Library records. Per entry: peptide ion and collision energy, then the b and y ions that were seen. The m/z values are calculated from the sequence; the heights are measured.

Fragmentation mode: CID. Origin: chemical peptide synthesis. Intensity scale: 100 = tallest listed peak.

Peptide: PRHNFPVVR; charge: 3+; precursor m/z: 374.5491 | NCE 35
731.420=1 <y6>
652.331=11 <b5>
617.377=2 <y5>
512.794=1 <y8++>
505.263=7 <b4>
474.264=1 <b8++>
470.309=89 <y4>
434.743=2 <y7++>
424.730=2 <b7++>
391.220=4 <b3>
373.256=1 <y3>
366.214=4 <y6++>
326.669=100 <b5++>
309.192=3 <y5++>
274.187=5 <y2>
254.161=2 <b2>
253.135=13 <b4++>
235.658=34 <y4++>
196.114=1 <b3++>
187.132=1 <y3++>
175.119=3 <y1>

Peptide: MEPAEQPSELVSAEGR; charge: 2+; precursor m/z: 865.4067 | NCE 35
1598.766=1 <y15>
1555.694=1 <b15>
1498.673=1 <b14>
1469.723=2 <y14>
1372.670=1 <y13>
1369.630=1 <b13>
1301.633=2 <y12>
1298.593=1 <b12>
1211.561=3 <b11>
1172.591=9 <y11>
1112.493=1 <b10>
1044.532=34 <y10>
999.409=1 <b9>
947.479=1 <y9>
870.366=1 <b8>
860.447=1 <y8>
799.886=1 <y15++>
783.334=1 <b7>
735.365=100 <y14++>
731.405=2 <y7>
686.281=9 <b6>
651.320=1 <y12++>
618.321=2 <y6>
586.799=1 <y11++>
558.223=3 <b5>
519.252=6 <y5>
474.243=1 <y9++>
432.220=1 <y4>
429.180=1 <b4>
361.183=1 <y3>
358.143=1 <b3>
261.090=1 <b2>

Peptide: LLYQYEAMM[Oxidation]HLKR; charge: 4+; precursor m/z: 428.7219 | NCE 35
881.440=1 <b7>
831.433=1 <y6>
810.403=2 <b6>
799.895=1 <y12++>
769.381=1 <b12++>
743.352=1 <y11++>
705.333=1 <b11++>
700.392=1 <y5>
681.361=11 <b5>
661.821=1 <y10++>
648.791=1 <b10++>
597.792=15 <y9++>
553.357=1 <y4>
533.599=7 <y12+++>
518.297=28 <b4>
516.260=40 <y8++>
513.256=1 <b12+++>
495.904=39 <y11+++>
451.739=100 <y7++>
441.550=1 <y10+++>
416.298=13 <y3>
416.220=13 <y6++>
398.863=11 <y9+++>
390.239=5 <b3>
350.700=2 <y5++>
344.509=2 <y8+++>
303.214=1 <y2>
301.495=5 <y7+++>
277.182=1 <y4++>
227.175=9 <b2>
208.653=1 <y3++>
185.124=4 <y4+++>
175.119=1 <y1>
152.111=1 <y2++>

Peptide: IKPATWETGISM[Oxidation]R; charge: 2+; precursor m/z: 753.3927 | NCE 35
1331.666=3 <b12>
1264.599=72 <y11>
1184.631=1 <b11>
1167.546=3 <y10>
1097.599=6 <b10>
1096.509=10 <y9>
995.461=10 <y8>
984.515=2 <b9>
927.493=3 <b8>
826.446=4 <b7>
809.382=11 <y7>
697.403=13 <b6>
696.851=8 <y12++>
680.340=12 <y6>
666.337=2 <b12++>
632.803=100 <y11++>
584.277=2 <y10++>
579.292=6 <y5>
549.303=2 <b10++>
522.270=2 <y4>
511.324=2 <b5>
498.234=1 <y8++>
464.250=1 <b8++>
410.276=2 <b4>
409.186=4 <y3>
405.195=1 <y7++>
349.205=1 <b6++>
339.239=1 <b3>
322.154=1 <y2>
242.186=5 <b2>

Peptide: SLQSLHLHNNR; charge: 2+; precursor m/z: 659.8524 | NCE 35
1231.665=1 <y10>
1144.586=8 <b10>
1118.581=7 <y9>
1030.543=8 <b9>
990.523=29 <y8>
916.500=20 <b8>
903.491=17 <y7>
790.407=100 <y6>
779.441=37 <b7>
666.357=14 <b6>
653.348=54 <y5>
616.336=18 <y10++>
572.797=4 <b10++>
559.794=26 <y9++>
540.264=72 <y4>
529.298=6 <b5>
495.765=19 <y8++>
452.249=6 <y7++>
416.214=8 <b4>
403.205=28 <y3>
395.707=7 <y6++>
390.224=1 <b7++>
333.682=1 <b6++>
329.182=5 <b3>
327.178=1 <y5++>
289.162=5 <y2>
201.123=3 <b2>

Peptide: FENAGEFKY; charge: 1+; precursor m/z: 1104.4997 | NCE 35
957.431=6 <y8>
923.426=36 <b8>
828.389=100 <y7>
795.331=60 <b7>
714.346=33 <y6>
648.262=48 <b6>
643.309=34 <y5>
586.287=29 <y4>
519.220=20 <b5>
462.198=16 <b4>
457.245=53 <y3>
391.161=13 <b3>
310.176=2 <y2>

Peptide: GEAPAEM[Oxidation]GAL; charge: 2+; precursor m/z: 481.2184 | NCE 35
904.408=1 <y9>
830.335=67 <b9>
775.365=2 <y8>
759.298=6 <b8>
704.328=100 <y7>
702.276=11 <b7>
607.276=8 <y6>
555.241=43 <b6>
536.238=32 <y5>
426.198=25 <b5>
407.196=51 <y4>
355.161=7 <b4>
260.160=6 <y3>
258.108=43 <b3>
203.139=8 <y2>
187.071=27 <b2>

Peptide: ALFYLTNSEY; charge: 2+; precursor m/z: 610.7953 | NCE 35
1039.510=100 <b9>
1036.462=3 <y8>
910.467=9 <b8>
889.394=27 <y7>
823.435=15 <b7>
726.330=52 <y6>
709.392=70 <b6>
608.344=1 <b5>
512.199=74 <y4>
495.260=72 <b4>
398.156=21 <y3>
332.197=22 <b3>
311.124=13 <y2>
185.128=2 <b2>
182.081=23 <y1>

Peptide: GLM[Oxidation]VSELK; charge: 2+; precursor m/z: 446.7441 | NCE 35
835.459=1 <y7>
746.375=25 <b7>
722.375=100 <y6>
633.291=9 <b6>
575.340=77 <y5>
504.249=9 <b5>
476.271=37 <y4>
418.233=48 <y7++>
417.217=25 <b4>
389.239=17 <y3>
361.691=91 <y6++>
318.148=36 <b3>
288.174=2 <y5++>
260.197=59 <y2>
171.113=15 <b2>
147.113=25 <y1>

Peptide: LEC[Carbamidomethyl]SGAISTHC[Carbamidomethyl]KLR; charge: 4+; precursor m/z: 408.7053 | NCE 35
919.419=1 <b9>
731.339=2 <b7>
729.347=1 <b13++>
713.388=1 <y5>
618.255=33 <b6>
615.325=1 <y11++>
608.758=1 <b11++>
576.329=5 <y4>
571.809=1 <y10++>
547.218=17 <b5>
543.298=7 <y9++>
507.779=52 <y8++>
506.910=27 <y13+++>
490.197=5 <b4>
463.896=33 <y12+++>
451.237=100 <y7++>
448.873=1 <b12+++>
416.298=2 <y3>
403.165=9 <b3>
381.541=7 <y10+++>
362.534=6 <y9+++>
357.197=4 <y5++>
338.855=33 <y8+++>
301.161=4 <y7+++>
288.668=4 <y4++>
288.203=4 <y2>
272.150=1 <y6+++>
243.134=7 <b2>
238.467=1 <y5+++>
208.653=1 <y3++>
192.781=1 <y4+++>
175.119=3 <y1>
139.438=1 <y3+++>

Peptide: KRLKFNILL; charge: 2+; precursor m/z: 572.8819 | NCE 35
1016.661=1 <y8>
1013.662=1 <b8>
900.578=6 <b7>
860.560=1 <y7>
787.494=3 <b6>
747.476=1 <y6>
673.451=2 <b5>
619.381=1 <y5>
526.382=4 <b4>
508.834=3 <y8++>
507.335=100 <b8++>
472.313=1 <y4>
450.793=30 <b7++>
398.287=1 <b3>
394.250=1 <b6++>
374.242=1 <y6++>
358.270=1 <y3>
337.229=1 <b5++>
285.203=1 <b2>
245.186=2 <y2>